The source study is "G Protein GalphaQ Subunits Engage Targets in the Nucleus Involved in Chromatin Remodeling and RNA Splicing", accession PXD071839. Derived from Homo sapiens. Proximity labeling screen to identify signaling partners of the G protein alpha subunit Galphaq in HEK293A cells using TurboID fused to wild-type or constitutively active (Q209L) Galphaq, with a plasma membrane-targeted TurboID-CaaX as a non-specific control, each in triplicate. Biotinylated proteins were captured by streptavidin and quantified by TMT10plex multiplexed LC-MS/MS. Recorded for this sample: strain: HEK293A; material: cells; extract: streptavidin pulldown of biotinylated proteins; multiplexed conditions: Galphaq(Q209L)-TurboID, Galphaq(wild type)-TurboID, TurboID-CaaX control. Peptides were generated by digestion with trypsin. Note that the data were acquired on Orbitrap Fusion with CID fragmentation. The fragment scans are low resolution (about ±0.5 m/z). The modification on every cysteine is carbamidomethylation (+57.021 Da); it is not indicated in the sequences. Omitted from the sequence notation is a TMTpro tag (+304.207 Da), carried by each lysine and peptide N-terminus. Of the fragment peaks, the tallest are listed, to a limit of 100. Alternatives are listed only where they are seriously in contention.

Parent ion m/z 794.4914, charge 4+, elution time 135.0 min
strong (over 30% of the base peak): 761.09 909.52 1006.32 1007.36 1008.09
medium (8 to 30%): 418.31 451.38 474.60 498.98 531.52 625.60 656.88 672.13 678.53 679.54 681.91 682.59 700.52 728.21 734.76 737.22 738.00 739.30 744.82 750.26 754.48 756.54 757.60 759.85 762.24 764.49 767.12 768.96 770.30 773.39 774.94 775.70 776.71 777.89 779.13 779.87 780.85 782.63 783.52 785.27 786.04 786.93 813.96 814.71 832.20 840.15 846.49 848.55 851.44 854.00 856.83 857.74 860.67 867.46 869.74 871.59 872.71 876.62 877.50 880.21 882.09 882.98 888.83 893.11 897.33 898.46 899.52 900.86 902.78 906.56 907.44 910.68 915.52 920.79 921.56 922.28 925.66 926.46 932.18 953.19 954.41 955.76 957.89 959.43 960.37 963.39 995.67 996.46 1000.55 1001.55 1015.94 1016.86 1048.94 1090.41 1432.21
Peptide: KQITGLLWNLSSNDKLK
Conf.: firm
Modified residues: only the fixed ones | Chemical formula: C120[13C]28H248N28[15N]8O38 | Error: +2.6 ppm | Share of listed intensity explained: 7% | Bond coverage: 7 of 16 | Organism: Homo sapiens | Neutral mass: 3173.936 Da | Order not fixed by the main ion series: K1-T4, G5-L6, L7-W8, S12-L16
Explained peaks:
- 832.20: b9^2
- 625.60: b6^2
- 451.38: y1
- 888.83: b10^2
- 1090.41: b14^2 or y14-H2O^2
- 774.94: b8^2
- 932.18: b11^2
- 1048.94: y13^2